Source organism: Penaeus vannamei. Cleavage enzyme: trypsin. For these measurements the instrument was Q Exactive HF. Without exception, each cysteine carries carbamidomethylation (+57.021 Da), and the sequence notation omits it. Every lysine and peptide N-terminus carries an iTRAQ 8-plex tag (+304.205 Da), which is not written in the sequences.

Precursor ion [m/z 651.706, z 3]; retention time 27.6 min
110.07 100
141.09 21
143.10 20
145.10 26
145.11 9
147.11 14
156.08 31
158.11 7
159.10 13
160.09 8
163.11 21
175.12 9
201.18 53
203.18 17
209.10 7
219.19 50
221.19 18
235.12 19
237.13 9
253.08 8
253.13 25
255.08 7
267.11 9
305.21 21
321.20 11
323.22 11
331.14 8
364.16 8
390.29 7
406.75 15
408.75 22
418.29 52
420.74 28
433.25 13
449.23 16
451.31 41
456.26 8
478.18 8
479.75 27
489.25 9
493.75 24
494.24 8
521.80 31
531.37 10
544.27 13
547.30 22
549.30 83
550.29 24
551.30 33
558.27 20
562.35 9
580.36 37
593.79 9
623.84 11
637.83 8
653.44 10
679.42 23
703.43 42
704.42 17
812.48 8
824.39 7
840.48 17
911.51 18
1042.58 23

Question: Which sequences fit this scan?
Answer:
- LIGDHAPEHVEK (99%)

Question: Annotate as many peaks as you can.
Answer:
- 451.31: y1
- 580.36: y2
- 679.42: y3
- 408.75: y4^2
- 1042.58: y6
- 521.80: y6^2
- 418.29: b1
- 531.37: b2
- 703.43: b4
- 840.48: b5
- 420.74: b5^2
- 911.51: b6
- 456.26: b6^2
- 637.83: b9^2
- 562.35: y2-18
- 390.29: a1
- 812.48: a5
- 364.16: int(PEH)
- 110.07: H immonium

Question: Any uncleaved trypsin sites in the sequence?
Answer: None were missed.

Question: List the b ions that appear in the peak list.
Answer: b1, b2, b4, b5, b6 and b9.

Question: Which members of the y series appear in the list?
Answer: y1, y2, y3, y4 and y6.

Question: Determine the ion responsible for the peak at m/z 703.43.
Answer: m/z 703.43 = b4; the first 4 residues (LIGD), charge 1+.